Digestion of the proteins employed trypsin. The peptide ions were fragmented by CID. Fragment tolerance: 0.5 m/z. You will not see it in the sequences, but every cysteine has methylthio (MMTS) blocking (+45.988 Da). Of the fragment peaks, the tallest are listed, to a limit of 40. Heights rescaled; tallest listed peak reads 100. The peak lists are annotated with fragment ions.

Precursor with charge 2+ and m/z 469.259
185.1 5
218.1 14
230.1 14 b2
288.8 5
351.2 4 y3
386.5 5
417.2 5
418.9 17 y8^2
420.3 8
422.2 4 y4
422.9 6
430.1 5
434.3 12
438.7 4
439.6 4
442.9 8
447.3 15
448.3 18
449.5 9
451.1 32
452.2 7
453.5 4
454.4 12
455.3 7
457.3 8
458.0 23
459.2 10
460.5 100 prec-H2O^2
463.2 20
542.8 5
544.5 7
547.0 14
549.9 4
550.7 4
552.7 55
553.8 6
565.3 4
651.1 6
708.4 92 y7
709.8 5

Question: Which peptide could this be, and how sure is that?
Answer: TKGTQAFGK
Certainty: 99%
Other possibilities: none found